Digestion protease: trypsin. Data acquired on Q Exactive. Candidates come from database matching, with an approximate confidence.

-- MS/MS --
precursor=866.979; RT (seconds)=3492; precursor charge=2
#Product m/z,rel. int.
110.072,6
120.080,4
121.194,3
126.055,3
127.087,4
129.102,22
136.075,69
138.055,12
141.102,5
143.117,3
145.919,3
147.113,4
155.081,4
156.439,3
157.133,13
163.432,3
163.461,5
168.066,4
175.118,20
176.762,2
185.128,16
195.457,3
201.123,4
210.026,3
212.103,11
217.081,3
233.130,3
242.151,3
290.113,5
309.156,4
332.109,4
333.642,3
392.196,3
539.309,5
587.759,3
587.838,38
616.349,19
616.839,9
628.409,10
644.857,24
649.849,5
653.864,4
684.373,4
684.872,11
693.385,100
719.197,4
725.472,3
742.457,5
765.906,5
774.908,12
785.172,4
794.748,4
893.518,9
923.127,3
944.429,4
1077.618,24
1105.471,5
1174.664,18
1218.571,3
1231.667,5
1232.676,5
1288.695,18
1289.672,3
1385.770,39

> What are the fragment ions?
693.39  y13++
136.08  immonium Y
1385.77  y13+
587.84  y10++
1077.62  y9+
644.86  y12++
175.12  y1+
616.35  y11++
1174.66  y10+
1288.70  y12+
185.13  b2+
157.13  a2+
774.91  y14++
212.10  PGG internal
684.87  y13-NH3++
628.41  y5+
893.52  y7+
110.07  immonium H
1232.68  y11+ M+1
539.31  y9++
1231.67  y11+
765.91  y14-H2O++
155.08  PG internal
127.09  PG-CO internal
309.16  PGGP internal
684.37  y13-H2O++
242.15  QL internal

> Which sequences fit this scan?
ALYPGGPPSHQLQVLR, probability 99%

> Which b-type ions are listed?
b2.

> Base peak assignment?
Assignment for m/z 693.385: y13++, i.e. the last 13 residues (PGGPPSHQLQVLR), charge 2+.

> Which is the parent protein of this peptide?
Uroplakin 3B like 2 (UPK3BL2, A0A4X1UIF6), residues 310 to 325; number of other genes with the same peptide: 1.